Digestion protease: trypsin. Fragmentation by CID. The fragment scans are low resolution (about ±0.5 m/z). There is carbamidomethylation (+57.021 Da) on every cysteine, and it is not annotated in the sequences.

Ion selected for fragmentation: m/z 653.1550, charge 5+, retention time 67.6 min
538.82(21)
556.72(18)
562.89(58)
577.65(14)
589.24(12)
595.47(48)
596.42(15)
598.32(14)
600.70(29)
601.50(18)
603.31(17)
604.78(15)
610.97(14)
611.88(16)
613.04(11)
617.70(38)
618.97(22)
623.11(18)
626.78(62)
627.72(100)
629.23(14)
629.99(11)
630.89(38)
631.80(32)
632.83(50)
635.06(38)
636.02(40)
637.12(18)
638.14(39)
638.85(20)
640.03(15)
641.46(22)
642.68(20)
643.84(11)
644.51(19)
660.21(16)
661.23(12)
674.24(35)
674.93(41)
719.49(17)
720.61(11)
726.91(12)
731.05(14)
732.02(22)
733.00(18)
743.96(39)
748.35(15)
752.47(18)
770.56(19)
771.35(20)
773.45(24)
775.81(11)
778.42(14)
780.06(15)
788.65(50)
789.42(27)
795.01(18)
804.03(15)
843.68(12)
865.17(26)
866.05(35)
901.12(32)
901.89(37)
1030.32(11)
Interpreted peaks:
- y16 3+, 562.89
- b6, 598.32
- b15 2+, 732.02
- b16 2+, 788.65
- y16 2+, 843.68
- b19 2+, 901.12
Best match: KVADALANAAGHLDDLPGALSALSDLHAHKLR at M+1 [tentative]; else KVADALAN[Deamidated]AAGHLDDLPGALSALSDLHAHKLR [speculative]